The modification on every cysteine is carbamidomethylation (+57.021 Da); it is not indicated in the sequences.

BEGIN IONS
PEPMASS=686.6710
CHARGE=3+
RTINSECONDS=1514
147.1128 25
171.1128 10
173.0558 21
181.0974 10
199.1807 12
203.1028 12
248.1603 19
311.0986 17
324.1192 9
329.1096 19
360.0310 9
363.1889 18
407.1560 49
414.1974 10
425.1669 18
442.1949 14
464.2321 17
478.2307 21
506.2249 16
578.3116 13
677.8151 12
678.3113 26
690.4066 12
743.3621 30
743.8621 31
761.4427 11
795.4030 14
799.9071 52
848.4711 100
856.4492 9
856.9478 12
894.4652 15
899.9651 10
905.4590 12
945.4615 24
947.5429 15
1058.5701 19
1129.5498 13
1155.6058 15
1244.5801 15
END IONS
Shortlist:
1. N[Deamidated]GSSILIQDSHDDNSLLTK (prob. 0.99)
Theoretical neutral mass: 2056.9913 Da | Mass error: -0.1 ppm | Share of listed intensity explained: 41% | Bond coverage: 10 of 18 | Order taken from the database: N1-G2, I7-Q8, S10-H11, D12-L17
Fragment annotation:
147.11 → y1
173.06 → b2
248.16 → y2
329.11 → b4-18
442.19 → b5-18
677.82 → y12-18(2+)
678.31 → y12-17(2+)
743.36 → y13(2+)
743.86 → y13(2+) 13C
799.91 → y14(2+)
856.45 → y15(2+)
856.95 → y15(2+) 13C
899.97 → y16(2+)
905.46 → y8
1129.55 → y10
1244.58 → y11

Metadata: Species of origin: Homo sapiens. Recorded for this sample: run type: fraction series; strain: Hep3B; material: cells; health: hepatocellular carcinoma; method: Q Exactive, data-dependent LC-MS/MS; fraction: fraction 22. Spectra were acquired by HCD fragmentation.